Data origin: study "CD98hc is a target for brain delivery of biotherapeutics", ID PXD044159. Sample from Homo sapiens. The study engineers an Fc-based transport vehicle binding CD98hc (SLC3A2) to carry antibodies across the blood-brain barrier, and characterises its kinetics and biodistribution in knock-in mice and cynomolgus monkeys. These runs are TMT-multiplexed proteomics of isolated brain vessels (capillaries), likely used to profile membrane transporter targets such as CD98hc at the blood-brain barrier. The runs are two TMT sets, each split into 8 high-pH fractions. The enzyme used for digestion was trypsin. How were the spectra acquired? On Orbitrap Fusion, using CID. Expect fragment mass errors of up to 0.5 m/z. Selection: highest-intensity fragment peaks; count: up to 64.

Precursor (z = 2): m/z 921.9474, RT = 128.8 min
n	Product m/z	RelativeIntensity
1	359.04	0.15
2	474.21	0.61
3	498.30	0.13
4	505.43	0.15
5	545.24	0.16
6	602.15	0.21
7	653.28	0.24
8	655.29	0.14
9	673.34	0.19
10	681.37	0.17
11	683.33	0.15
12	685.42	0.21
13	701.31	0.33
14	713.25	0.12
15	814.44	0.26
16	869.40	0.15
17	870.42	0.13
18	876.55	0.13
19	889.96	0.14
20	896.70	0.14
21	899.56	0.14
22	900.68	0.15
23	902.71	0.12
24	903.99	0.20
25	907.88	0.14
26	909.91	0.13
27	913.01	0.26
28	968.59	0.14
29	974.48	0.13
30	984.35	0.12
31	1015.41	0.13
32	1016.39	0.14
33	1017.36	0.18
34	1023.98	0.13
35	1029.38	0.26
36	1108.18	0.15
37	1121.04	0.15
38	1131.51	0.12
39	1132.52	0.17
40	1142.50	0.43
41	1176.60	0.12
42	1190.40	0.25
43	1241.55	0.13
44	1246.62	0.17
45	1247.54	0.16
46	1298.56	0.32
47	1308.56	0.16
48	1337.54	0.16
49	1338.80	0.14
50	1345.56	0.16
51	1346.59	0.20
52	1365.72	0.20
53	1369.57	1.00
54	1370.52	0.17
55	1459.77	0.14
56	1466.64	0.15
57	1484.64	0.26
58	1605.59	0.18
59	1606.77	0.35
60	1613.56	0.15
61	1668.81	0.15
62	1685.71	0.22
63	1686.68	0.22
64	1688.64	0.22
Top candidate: [TMT6plex]-EDAGVIC[Carbamidomethyl]SEFMSLR 99%
Error: -2.8 ppm
Cleavages seen: 10 of 13
Source protein: Scavenger receptor cysteine-rich type 1 protein M130 (CD163, Q86VB7)
Residues: 812-825
Taxon: Homo sapiens
Annotated peaks: {"b1": 359.04, "b2": 474.21, "b3": 545.24, "b4": 602.15, "y5": 653.28, "a5": 673.34, "b5-H2O": 683.33, "y12++": 685.42, "b5": 701.31, "b6": 814.44, "y7": 869.40, "precursor-H2O++": 913.01, "b7": 974.48, "y8": 1029.38, "y9": 1142.50, "b9": 1190.40, "y10": 1241.55, "y11": 1298.56, "b10": 1337.54, "y12": 1369.57, "y12 isotope": 1370.52, "y13-H2O": 1466.64, "y13": 1484.64, "b13": 1668.81}